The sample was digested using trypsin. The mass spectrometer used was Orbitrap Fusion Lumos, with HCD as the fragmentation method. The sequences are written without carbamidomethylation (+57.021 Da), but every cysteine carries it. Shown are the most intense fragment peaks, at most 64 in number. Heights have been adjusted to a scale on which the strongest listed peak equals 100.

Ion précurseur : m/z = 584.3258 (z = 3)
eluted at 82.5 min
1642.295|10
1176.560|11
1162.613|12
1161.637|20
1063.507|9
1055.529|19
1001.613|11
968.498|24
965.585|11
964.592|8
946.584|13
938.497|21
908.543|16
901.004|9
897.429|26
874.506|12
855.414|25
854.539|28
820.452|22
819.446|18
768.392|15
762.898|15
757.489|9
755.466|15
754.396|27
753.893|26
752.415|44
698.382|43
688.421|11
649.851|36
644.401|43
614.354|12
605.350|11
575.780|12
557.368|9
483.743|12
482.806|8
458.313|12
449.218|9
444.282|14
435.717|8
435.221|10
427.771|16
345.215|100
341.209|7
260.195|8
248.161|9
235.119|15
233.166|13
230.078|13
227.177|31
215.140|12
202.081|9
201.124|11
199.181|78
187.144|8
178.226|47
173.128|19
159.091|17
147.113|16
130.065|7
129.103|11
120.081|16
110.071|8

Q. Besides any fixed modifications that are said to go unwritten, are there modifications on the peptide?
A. No.

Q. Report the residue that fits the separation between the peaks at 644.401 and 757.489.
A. The peaks are 113.088 apart, matching leucine or isoleucine (L/I) with residue mass 113.084.

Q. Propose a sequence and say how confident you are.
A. LLEPHCFPLSLVPTK, probability 99%

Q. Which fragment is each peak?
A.
| m/z | ion |
|---|---|
| 147.113 | y1 |
| 248.161 | y2 |
| 345.215 | y3 |
| 444.282 | y4 |
| 557.368 | y5 |
| 644.401 | y6 |
| 757.489 | y7 |
| 854.539 | y8 |
| 427.771 | y8^2 |
| 1001.613 | y9 |
| 1161.637 | y10 |
| 649.851 | y11^2 |
| 698.382 | y12^2 |
| 762.898 | y13^2 |
| 819.446 | y14^2 |
| 227.177 | b2 |
| 897.429 | b7 |
| 449.218 | b7^2 |
| 752.415 | b13^2 |
| 129.103 | y1-H2O |
| 753.893 | y13-H2O^2 |
| 754.396 | y13-NH3^2 |
| 199.181 | a2 |
| 173.128 | int. LS-CO |
| 201.124 | int. LS |
| 235.119 | int. PH |
| 110.071 | immonium H |
| 120.081 | immonium F |

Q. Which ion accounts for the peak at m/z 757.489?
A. m/z: 757.489 | Ion: y7 | Description: the last 7 residues (LSLVPTK), charge 1+

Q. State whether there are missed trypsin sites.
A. No missed cleavages.

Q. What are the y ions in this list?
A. y1, y2, y3, y4, y5, y6, y7, y8, y9, y10, y11, y12, y13 and y14.